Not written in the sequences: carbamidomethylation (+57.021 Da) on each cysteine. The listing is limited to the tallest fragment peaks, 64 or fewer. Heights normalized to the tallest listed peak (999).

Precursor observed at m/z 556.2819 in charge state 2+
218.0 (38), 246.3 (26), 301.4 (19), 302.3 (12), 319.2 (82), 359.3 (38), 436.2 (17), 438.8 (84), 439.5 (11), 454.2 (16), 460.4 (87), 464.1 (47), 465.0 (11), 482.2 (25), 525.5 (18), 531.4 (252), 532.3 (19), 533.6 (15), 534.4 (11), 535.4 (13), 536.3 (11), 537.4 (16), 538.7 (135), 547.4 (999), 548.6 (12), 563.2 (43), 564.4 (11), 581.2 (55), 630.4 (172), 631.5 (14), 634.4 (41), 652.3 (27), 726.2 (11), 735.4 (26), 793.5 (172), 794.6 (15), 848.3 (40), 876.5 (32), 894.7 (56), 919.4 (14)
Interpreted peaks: 246.3 y2 +AR; 359.3 y3 +I; 460.4 y4 +T; 531.4 y5 +A; 630.4 y6 +V; 793.5 y7 +Y; 894.7 y8 +T; 218.0 b2 +CG; 319.2 b3 +T; 482.2 b4 +Y; 581.2 b5 +V; 652.3 b6 +A; 876.5 y8-H2O; 438.8 y8-H2O²⁺; 464.1 b4-H2O; 563.2 b5-H2O; 634.4 b6-H2O; 735.4 b7-H2O; 848.3 b8-H2O; 547.4 parent-H2O²⁺; 465.0 b4-H2O+i; 532.3 y5+i; 564.4 b5-H2O+i; 631.5 y6+i; 794.6 y7+i
Leading candidate: CGTYVATIAR
Confidence in the match: almost certain, 99%
Alternative assignments: n/a
Calculated mass: 1110.5492 Da | Share of listed intensity explained: 88% | Cleavages seen: 7 of 9 | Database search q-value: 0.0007 | Measured neutral mass: 1110.549 Da | Cleavage: one end was not made by the enzyme

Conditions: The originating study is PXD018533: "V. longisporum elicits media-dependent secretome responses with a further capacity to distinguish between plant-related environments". The sample originates from Verticillium longisporum. For digestion, trypsin was used. Spectra were recorded on LTQ Orbitrap Velos using CID fragmentation. Low-resolution MS/MS; allow 0.5 m/z on fragment masses.